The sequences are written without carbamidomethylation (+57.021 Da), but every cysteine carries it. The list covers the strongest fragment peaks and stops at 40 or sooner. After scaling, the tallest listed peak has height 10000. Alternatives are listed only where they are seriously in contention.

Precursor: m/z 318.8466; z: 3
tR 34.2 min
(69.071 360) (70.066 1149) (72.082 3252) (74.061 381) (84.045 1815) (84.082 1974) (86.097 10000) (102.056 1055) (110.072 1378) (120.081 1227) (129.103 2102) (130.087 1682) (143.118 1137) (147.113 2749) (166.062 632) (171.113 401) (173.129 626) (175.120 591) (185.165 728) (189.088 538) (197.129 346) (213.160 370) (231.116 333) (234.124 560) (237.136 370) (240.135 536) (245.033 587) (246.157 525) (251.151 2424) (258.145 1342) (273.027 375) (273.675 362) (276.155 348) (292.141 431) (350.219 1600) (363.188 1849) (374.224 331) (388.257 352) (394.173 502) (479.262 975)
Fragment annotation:
  147.113 y_1
  74.061 y_1^2
  276.155 y_2
  363.188 y_3
  251.151 b_2
  350.219 b_3
  479.262 b_4
  240.135 b_4^2
  129.103 y_1-H2O
  130.087 y_1-NH3
  258.145 y_2-H2O
  237.136 internal-HV
  72.082 imm V
  84.045 imm E-H2O
  84.082 imm K-NH3
  86.097 imm L/I
  102.056 imm E
  110.072 imm H
Top hit: IHVELSEK (prob. 99%)
Modifications: none | Intensity explained: 74% | Backbone bonds with an ion: 6 of 7 | Protein's organism: Homo sapiens | Stretches of unproven order: I1-H2

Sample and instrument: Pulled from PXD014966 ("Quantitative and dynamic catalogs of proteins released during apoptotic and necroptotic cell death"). Species sampled: Homo sapiens. Experimental condition: time: 7 h; method: label-free. The digestion used trypsin. Fragmentation technique: HCD.